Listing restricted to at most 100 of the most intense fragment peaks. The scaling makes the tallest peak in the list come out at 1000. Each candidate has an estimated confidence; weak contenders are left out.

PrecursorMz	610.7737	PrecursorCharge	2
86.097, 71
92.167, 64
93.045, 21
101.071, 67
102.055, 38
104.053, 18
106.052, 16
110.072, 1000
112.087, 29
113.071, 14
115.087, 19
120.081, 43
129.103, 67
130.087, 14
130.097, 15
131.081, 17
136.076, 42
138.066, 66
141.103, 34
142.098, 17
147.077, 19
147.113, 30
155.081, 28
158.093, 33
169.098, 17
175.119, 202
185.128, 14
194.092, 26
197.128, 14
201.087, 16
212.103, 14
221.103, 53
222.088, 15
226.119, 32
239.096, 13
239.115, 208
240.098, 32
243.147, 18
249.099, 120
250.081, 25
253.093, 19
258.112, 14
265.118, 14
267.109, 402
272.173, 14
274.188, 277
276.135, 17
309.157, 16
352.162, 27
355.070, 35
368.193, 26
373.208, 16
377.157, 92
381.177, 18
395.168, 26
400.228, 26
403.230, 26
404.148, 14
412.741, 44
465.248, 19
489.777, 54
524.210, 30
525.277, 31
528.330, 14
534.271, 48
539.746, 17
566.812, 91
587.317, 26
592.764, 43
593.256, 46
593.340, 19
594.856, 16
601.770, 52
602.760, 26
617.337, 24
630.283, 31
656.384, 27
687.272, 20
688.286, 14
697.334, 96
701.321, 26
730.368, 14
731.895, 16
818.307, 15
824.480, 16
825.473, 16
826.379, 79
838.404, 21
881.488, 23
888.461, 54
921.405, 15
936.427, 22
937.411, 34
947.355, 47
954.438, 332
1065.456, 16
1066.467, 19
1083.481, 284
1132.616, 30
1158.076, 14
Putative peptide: HEQEYMEVR, 0.99
Formula: C51H77N15O18S
Monoisotopic mass: 1219.5292 Da
Precursor mass error: +3.0 ppm
Share of listed intensity explained: 65%
Backbone bonds with an ion: 8 of 8
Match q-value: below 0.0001
Protein's organism: Mus musculus
Neutral mass: 1219.533 Da
Order not shown by the fragments: none
Matched peaks: y1 (175.119); y2 (274.188); y3 (403.230); y4 (534.271); y5 (697.334); y6 (826.379); y7 (954.438); y8 (1083.481); b2 (267.109); b3 (395.168); b4 (524.210); b5 (687.272); b6 (818.307); b7 (947.355); y1-NH3 (158.093); y7-H2O (936.427); y7-NH3 (937.411); b2-H2O (249.099); b3-H2O (377.157); a2 (239.115); prec-H2O²⁺ (601.770); imm Q (101.071); imm E (102.055); imm M (104.053); imm H (110.072); imm R-NH3 (112.087); imm Y (136.076)

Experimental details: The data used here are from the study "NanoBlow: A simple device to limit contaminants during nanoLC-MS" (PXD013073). The sample was obtained from Mus musculus. The sample: material: brain tryptic digest; dose: 100 ng peptide injected. The peptides come from proteins digested with trypsin. Fragment spectra were generated by HCD and measured on Q Exactive.